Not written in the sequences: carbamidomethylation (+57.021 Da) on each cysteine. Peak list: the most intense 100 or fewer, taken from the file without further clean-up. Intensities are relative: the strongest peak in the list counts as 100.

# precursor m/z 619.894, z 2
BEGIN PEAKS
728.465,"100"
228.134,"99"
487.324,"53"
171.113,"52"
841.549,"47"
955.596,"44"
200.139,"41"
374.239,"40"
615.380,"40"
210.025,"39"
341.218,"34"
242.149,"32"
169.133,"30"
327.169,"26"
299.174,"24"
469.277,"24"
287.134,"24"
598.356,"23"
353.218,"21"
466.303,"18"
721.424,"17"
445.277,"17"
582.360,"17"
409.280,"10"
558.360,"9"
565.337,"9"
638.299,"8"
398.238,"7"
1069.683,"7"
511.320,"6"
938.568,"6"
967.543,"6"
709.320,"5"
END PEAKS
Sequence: GILNILQLNIK (99%)
Modified residues: none; Chemical formula: C57H103N15O15; Theoretical neutral mass: 1237.7758 Da; Share of listed intensity explained: 69%; Backbone bonds with an ion: 7 of 10; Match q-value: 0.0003; Precursor neutral mass: 1237.773 Da
Ions assigned: y6 728.465 | int(LN) 228.134 | y4 487.324 | b2 171.113 | y7 841.549 | y8 955.596 | int(LN-CO) 200.139 | y3 374.239 | y5 615.380 | int(ILN) 341.218 | int(LQ) 242.149 | int(NILQ) 469.277 | y5-NH3 598.356 | b4 398.238 | b5 511.320 | y8-NH3 938.568

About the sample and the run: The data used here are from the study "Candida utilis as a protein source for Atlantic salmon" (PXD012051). The sample was sourced from Salmo salar. Experimental condition: material: blood plasma. Cleaved with trypsin. Mass spectrometer used: Q Exactive.